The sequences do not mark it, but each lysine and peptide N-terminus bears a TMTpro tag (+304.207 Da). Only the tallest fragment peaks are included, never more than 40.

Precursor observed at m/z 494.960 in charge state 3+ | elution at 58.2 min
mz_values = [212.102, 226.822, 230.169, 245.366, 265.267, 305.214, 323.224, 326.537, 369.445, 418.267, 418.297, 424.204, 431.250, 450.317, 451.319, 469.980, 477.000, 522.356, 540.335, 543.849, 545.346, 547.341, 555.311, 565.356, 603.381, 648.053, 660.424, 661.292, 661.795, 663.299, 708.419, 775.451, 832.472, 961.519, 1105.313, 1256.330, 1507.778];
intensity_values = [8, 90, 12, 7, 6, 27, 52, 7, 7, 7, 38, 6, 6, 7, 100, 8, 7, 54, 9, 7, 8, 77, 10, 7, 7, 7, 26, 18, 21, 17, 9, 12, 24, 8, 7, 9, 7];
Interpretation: IEIDGEAK
Probability correct: 99%
PTMs: only the fixed ones
Chemical formula: C53[13C]14H113N11[15N]4O21
Calculated monoisotopic mass: 1481.8587 Da
Explained intensity: 51%
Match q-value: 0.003
Protein's organism: Bdellovibrio bacteriovorus
Fragment ions:
305.21,whole tag
418.30,b1
451.32,y1
522.36,y2
547.34,b2
660.42,b3
708.42,y4
775.45,b4
832.47,b5
961.52,b6

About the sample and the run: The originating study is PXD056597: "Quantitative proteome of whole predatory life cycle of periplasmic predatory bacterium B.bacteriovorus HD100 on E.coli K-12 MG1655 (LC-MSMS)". The sample was prepared from Bdellovibrio bacteriovorus HD100. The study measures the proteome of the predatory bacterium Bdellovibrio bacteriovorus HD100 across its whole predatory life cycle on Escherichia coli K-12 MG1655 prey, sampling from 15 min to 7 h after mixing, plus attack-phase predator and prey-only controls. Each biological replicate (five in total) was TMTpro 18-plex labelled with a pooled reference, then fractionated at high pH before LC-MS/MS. Sample details: strain: HD100 and K-12 MG1655; material: cell pellet; genotype: wild type; medium: Ca/HEPES buffer. Digestion enzyme: trypsin. The data come from Orbitrap Fusion Lumos.